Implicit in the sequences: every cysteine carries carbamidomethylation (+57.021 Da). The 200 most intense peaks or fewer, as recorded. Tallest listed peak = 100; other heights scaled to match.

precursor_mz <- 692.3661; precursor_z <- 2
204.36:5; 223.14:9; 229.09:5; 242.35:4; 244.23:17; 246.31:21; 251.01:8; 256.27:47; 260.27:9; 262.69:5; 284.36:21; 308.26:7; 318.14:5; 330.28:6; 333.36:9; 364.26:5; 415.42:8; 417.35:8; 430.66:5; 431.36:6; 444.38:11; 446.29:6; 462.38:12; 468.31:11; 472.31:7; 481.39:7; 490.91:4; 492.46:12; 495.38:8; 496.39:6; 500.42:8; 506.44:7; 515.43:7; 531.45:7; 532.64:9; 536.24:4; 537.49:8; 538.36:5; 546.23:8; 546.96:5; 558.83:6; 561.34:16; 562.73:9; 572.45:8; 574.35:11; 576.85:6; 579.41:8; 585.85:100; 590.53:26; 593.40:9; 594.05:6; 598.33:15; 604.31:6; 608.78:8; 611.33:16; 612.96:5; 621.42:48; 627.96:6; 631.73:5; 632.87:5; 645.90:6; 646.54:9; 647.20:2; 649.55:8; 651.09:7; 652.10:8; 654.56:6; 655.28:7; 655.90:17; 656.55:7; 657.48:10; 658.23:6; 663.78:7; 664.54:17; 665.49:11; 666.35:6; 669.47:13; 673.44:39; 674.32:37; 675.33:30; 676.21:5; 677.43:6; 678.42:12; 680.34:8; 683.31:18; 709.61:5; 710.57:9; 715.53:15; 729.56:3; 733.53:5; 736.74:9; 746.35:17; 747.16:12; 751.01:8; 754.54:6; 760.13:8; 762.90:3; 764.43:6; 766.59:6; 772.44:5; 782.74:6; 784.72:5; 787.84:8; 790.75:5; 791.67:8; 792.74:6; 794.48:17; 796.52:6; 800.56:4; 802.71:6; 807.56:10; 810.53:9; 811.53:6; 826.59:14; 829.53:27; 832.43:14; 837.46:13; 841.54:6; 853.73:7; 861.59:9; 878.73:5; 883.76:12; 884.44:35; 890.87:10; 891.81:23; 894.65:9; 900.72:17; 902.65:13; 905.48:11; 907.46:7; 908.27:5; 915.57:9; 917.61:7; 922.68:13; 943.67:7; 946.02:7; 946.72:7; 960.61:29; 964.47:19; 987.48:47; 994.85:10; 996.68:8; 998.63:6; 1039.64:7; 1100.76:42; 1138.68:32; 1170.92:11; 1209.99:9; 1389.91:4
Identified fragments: 246.31 (y2+) | 333.36 (y3+) | 444.38 (y4-H2O+) | 462.38 (y4+) | 481.39 (b5+) | 537.49 (y10++) | 572.45 (y5-H2O+) | 585.85 (y11++) | 590.53 (y5+) | 621.42 (y12++) | 766.59 (a8+) | 794.48 (b8+) | 832.43 (y7+) | 894.65 (a9+) | 922.68 (b9+) | 960.61 (y9+) | 1138.68 (b11+)
Candidate: [Carbamyl]-VAPLGAELQESAR
Posterior probability: 90%
Mods: carbamylation on the N-terminus | Formula: C58H98N18O21 | Monoisotopic mass: 1382.7154 Da | Intensity explained: 22% | Protein: Apolipoprotein A-I (Apoa1, Q00623) | Protein positions: 142-154 | Protein's organism: Mus musculus

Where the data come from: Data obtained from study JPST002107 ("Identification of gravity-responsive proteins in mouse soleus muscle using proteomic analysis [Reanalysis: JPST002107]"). In terms of species, the sample is from Mus musculus. Proteolysis was carried out with trypsin. Instrument of acquisition: LTQ Orbitrap Elite. Low-resolution MS/MS; allow 0.5 m/z on fragment masses.